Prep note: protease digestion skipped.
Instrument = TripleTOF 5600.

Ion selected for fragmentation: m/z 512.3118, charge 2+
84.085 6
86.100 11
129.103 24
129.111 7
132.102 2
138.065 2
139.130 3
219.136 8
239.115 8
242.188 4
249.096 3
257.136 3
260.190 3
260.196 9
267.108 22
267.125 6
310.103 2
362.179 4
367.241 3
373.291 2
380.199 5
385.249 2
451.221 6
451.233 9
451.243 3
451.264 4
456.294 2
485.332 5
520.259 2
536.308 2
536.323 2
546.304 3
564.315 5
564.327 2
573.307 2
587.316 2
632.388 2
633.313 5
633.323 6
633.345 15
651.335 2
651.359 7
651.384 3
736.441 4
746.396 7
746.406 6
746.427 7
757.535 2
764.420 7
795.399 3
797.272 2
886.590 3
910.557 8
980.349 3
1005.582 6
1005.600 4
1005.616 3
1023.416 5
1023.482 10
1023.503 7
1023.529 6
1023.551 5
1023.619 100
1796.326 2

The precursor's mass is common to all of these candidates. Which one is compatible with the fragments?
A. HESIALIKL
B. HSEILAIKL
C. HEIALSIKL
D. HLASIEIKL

C = HEIALSIKL. Ion matches (b and y): 8 for A, 6 for B, 11 for C and 6 for D.

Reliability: 99%
Marked peaks: 132.10 [y1], 260.20 [y2], 373.29 [y3], 757.54 [y7], 886.59 [y8], 267.11 [b2], 380.20 [b3], 451.23 [b4], 564.32 [b5], 651.34 [b6], 764.42 [b7], 242.19 [y2-H2O], 249.10 [b2-H2O], 362.18 [b3-H2O], 546.30 [b5-H2O], 633.35 [b6-H2O], 746.43 [b7-H2O], 239.12 [a2], 536.32 [a5], 736.44 [a7], 1023.62 [p], 385.25 [internal IALS]